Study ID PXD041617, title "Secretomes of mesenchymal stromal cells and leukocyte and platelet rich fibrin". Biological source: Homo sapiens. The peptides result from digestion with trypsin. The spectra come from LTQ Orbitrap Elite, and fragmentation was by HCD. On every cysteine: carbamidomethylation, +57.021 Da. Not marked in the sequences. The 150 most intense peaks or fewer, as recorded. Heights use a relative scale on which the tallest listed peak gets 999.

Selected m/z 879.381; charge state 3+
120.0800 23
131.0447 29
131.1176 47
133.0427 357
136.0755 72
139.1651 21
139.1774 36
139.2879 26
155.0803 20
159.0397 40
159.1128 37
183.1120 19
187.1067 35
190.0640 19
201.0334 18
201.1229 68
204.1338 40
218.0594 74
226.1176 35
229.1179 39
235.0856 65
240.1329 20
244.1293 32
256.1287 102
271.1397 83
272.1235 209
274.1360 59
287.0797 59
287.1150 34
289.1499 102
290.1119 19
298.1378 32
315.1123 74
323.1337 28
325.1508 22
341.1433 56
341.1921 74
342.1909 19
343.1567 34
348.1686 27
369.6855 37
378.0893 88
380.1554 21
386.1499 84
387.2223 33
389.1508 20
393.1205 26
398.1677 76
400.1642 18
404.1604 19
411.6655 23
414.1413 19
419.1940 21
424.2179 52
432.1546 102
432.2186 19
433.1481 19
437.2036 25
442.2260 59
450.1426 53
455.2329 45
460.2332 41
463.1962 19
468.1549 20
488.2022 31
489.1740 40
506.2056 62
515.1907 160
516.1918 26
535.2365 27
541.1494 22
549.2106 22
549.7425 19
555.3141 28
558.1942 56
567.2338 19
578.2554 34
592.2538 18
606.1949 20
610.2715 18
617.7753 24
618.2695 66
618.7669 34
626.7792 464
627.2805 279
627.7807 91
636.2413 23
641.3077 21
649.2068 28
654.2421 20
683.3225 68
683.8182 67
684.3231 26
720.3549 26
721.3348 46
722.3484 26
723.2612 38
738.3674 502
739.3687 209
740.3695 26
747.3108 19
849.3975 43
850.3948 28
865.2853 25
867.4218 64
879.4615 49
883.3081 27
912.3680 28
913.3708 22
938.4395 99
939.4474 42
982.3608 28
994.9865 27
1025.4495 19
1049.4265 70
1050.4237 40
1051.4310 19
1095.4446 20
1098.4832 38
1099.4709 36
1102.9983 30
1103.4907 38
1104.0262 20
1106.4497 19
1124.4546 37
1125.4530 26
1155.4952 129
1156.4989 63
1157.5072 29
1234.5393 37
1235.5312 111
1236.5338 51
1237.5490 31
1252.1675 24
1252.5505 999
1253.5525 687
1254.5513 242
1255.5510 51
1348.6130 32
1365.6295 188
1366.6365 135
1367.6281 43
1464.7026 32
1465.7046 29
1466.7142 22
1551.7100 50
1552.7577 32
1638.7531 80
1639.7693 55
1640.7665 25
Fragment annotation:
mz,ion
204.1338,y2 +GK
341.1921,y3 +H
455.2329,y4 +N
641.3077,y5 +W
738.3674,y6 +P
369.6855,y6 2+
867.4218,y7 +E
938.4395,y8 +A
1098.4832,y9 +C
549.7425,y9 2+
1155.4952,y10 +G
578.2554,y10 2+
1252.5505,y11 +P
626.7792,y11 2+
1365.6295,y12 +L
683.3225,y12 2+
1464.7026,y13 +V
1551.7100,y14 +S
1638.7531,y15 +S
1102.9983,y20 2+
159.0397,b1 +(carb)-D
272.1235,b2 +L
432.1546,b3 +C
489.1740,b4 +G
649.2068,b5 +C
187.1067,y2-NH3
721.3348,y6-NH3
849.3975,y7-H2O
1234.5393,y11-H2O
1235.5312,y11-NH3
617.7753,y11-H2O 2+
618.2695,y11-NH3 2+
1348.6130,y12-NH3
414.1413,b3-H2O
131.0447,a1
244.1293,a2
404.1604,a3
155.0803,PG internal
190.0640,CG-CO internal
218.0594,CG internal
298.1378,AEP internal
315.1123,PGC internal
378.0893,CGC internal
386.1499,PGCA internal
387.2223,SSVL internal
437.2036,YSVS internal
468.1549,GCYS internal
515.1907,PGCAE internal
535.2365,PWNH internal
541.1494,CGCY internal
133.0427,Imm-C(cam)
136.0755,Imm-Y
516.1918,PGCAE internal iso1
618.7669,y11-NH3 2+ iso1
627.2805,y11 2+ iso1
627.7807,y11 2+ iso2
683.8182,y12 2+ iso1
684.3231,y12 2+ iso2
739.3687,y6 iso1
740.3695,y6 iso2
850.3948,y7-H2O iso1
939.4474,y8 iso1
1103.4907,y20 2+ iso1
1156.4989,y10 iso1
1157.5072,y10 iso2
1236.5338,y11-NH3 iso1
1253.5525,y11 iso1
1254.5513,y11 iso2
1255.5510,y11 iso3
1366.6365,y12 iso1
1367.6281,y12 iso2
1465.7046,y13 iso1
1466.7142,y13 iso2
1639.7693,y15 iso1
1640.7665,y15 iso2
First choice: (carb)-DLCGCYSVSSVLPGCAEPWNHGK - 90%
Chemical formula: C111H166N32O37S3
Calculated monoisotopic mass: 2635.1254 Da